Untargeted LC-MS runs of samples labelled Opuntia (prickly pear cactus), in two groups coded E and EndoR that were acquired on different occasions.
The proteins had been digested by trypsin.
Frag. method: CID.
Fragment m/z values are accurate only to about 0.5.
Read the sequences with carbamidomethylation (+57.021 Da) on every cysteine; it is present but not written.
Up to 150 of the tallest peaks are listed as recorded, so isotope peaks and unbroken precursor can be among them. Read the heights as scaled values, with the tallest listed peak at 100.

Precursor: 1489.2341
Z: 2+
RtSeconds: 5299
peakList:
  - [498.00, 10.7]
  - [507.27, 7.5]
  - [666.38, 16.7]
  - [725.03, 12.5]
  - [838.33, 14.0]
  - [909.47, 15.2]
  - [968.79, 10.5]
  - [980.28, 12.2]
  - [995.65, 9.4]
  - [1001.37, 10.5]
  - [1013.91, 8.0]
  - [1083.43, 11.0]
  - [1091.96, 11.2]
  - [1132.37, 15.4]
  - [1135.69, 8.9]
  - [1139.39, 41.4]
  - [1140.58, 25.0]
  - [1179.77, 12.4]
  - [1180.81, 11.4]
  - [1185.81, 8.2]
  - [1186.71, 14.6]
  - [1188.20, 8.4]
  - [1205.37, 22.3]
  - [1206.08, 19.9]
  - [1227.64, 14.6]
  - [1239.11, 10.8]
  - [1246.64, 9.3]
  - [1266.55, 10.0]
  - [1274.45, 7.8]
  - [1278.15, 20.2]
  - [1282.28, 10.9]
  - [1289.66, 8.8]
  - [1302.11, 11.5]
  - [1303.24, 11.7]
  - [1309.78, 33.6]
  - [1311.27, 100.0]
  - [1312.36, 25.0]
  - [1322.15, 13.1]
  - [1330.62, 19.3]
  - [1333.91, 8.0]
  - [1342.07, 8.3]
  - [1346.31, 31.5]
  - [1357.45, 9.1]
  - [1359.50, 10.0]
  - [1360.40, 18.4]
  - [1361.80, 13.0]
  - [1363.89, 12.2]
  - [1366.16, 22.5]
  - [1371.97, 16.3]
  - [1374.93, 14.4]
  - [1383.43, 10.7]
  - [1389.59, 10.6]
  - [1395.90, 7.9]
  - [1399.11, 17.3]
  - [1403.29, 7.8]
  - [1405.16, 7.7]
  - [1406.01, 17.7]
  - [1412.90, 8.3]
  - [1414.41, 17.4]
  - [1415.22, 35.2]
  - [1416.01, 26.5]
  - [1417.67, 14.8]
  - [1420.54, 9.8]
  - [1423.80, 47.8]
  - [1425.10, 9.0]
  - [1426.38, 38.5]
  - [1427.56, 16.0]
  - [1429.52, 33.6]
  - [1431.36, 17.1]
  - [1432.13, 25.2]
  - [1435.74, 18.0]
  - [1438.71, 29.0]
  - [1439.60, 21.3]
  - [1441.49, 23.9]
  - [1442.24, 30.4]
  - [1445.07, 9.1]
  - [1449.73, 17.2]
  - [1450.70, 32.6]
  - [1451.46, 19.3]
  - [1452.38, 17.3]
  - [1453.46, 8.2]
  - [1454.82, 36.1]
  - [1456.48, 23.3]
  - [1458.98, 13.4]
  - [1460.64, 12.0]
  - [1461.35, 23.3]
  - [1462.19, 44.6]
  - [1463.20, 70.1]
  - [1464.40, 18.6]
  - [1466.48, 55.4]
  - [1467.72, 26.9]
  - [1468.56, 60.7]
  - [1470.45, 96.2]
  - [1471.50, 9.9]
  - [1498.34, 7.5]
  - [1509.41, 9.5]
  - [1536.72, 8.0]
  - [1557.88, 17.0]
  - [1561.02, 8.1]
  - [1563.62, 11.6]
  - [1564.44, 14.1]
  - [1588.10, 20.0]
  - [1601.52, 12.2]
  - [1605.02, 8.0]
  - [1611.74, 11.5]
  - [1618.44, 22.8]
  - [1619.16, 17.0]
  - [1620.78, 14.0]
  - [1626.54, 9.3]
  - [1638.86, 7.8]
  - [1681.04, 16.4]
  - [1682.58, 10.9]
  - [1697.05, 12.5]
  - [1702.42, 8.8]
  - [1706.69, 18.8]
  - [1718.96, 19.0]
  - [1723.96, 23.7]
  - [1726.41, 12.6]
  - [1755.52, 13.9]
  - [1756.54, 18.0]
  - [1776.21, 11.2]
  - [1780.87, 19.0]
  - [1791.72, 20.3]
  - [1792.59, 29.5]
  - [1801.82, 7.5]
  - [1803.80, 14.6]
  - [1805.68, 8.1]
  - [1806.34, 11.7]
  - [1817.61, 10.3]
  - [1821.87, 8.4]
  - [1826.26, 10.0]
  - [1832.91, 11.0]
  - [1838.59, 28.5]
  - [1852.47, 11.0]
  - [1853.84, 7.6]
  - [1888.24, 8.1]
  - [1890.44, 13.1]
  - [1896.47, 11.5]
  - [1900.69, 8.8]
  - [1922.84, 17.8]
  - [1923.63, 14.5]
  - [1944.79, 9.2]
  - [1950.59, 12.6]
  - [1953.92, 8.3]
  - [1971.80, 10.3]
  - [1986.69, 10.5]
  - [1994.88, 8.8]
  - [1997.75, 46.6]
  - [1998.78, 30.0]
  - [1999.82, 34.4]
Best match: AGEVPLVGN(deam)AAPDFEAEAVFDQEFINVK - very low
Identified fragments:
666.38	b7+
838.33	b9+
909.47	b10+
980.28	b11+
1139.39	y9+
1140.58	y9+ 13C
1206.08	y22++
1309.78	y11+
1311.27	y24++
1420.54	y12-H2O+
1438.71	y12+
1439.60	y12+ 13C
1468.56	b15+
1638.86	y14+
1900.69	y16+
1997.75	y17+
1998.78	y17+ 13C